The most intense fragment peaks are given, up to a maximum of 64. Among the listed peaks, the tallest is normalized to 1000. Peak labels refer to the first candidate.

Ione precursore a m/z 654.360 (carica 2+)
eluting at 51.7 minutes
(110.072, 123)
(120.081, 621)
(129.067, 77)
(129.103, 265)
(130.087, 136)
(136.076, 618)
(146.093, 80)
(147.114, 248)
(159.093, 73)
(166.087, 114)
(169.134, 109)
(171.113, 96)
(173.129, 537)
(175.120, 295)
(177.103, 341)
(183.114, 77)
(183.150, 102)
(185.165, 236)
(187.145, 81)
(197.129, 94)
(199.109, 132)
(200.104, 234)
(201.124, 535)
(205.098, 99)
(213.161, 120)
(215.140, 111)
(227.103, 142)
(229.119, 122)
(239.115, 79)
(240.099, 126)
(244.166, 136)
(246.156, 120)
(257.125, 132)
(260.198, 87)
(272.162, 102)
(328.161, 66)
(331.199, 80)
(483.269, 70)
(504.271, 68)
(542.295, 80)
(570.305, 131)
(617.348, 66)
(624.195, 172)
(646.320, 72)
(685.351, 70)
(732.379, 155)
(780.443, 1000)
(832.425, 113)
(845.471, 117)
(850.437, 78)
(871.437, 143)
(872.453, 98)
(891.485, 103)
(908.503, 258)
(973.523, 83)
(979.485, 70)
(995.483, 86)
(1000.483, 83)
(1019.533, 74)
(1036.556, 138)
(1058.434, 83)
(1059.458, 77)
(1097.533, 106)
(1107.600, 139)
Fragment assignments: 175.120 [y1] | 570.305 [y4] | 780.443 [y6] | 908.503 [y7] | 1036.556 [y8] | 1107.600 [y9] | 201.124 [b2] | 272.162 [b3] | 891.485 [y7-NH3] | 1019.533 [y8-NH3] | 183.114 [b2-H2O] | 173.129 [a2] | 244.166 [a3] | 328.161 [internal AQQ] | 120.081 [imm. F]
Likeliest peptide: SLAQQPITFFR - 99%
Mods: none | Elemental formula: C61H94N16O16 | Bonds covered: 6 of 10 | Neutral mass: 1306.705 Da | Peptide ends: one end was not made by the enzyme

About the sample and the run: Digested with trypsin. Fragmented using HCD.